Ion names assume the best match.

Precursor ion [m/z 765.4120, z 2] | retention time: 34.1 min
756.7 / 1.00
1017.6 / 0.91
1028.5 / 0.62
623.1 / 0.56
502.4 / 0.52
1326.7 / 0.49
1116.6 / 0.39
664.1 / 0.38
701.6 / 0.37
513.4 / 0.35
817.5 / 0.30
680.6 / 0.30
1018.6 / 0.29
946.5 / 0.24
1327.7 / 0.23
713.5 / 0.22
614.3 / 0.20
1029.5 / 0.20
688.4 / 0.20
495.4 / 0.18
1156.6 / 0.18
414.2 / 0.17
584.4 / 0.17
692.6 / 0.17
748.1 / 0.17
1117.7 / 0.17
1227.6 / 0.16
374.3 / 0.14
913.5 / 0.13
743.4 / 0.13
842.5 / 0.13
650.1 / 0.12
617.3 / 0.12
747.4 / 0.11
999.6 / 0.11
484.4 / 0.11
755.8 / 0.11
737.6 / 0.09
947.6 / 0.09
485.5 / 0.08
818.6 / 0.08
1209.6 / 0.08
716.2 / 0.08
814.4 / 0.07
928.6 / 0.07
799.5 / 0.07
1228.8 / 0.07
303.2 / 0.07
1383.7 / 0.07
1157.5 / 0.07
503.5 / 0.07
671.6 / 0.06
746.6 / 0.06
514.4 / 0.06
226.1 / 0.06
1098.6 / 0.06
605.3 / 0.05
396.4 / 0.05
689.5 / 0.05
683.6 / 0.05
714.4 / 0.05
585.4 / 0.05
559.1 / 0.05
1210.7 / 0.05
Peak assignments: 303.2 = y(3) +VGK; 374.3 = y(4) +A; 502.4 = y(5) +K; 617.3 = y(6) +D; 688.4 = y(7) +A; 817.5 = y(8) +E; 946.5 = y(9) +E; 1017.6 = y(10) +A; 1116.6 = y(11) +V; 559.1 = y(11)^2+; 623.1 = y(12)^2+ +K; 680.6 = y(13)^2+ +D; 716.2 = y(14)^2+ +A; 414.2 = b(4); 513.4 = b(5) +V; 584.4 = b(6) +A; 713.5 = b(7) +E; 842.5 = b(8) +E; 913.5 = b(9) +A; 1028.5 = b(10) +D; 1156.6 = b(11) +K; 1227.6 = b(12) +A; 1326.7 = b(13) +V; 664.1 = b(13)^2+; 1383.7 = b(14) +G; 692.6 = b(14)^2+; 484.4 = y(5)-H2O; 799.5 = y(8)-H2O; 928.6 = y(9)-H2O; 999.6 = y(10)-H2O; 1098.6 = y(11)-H2O; 396.4 = b(4)-H2O; 495.4 = b(5)-H2O; 1209.6 = b(12)-H2O; 814.4 = a(8); 756.7 = prec-H2O^2+; 503.5 = y(5) 13C; 514.4 = b(5) 13C; 585.4 = b(6) 13C; 689.5 = y(7) 13C; 714.4 = b(7) 13C; 818.6 = y(8) 13C; 947.6 = y(9) 13C; 1018.6 = y(10) 13C; 1029.5 = b(10) 13C; 1117.7 = y(11) 13C; 1157.5 = b(11) 13C; 1228.8 = b(12) 13C; 1327.7 = b(13) 13C
Leading candidate: VADKVAEEADKAVGK
Confidence: very high, 99%
Modifications: none
Molecular formula: C65H112N18O24
Monoisotopic mass: 1528.8097 Da
Error: -0.2 ppm
Explained intensity: 86%
Cleavages seen: 14 of 14
Measured neutral mass: 1528.809 Da
Order not shown by the fragments: none

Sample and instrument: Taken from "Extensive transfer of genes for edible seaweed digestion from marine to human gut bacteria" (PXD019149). Organism(s): Bacteroides thetaiotaomicron. Bacteroides thetaiotaomicron strain 3731 was grown on seaweed-derived carrageenan or galactose as the sole carbon source, in triplicate. Soluble, secreted and membrane proteomes were enriched and analysed by LC-MS/MS to find proteins used in seaweed polysaccharide degradation. Sample conditions: strain: 3731. Enzymatic digestion was performed using trypsin. Fragment spectra were generated by CID and measured on LTQ Orbitrap Classic. Fragment m/z values are accurate only to about 0.5.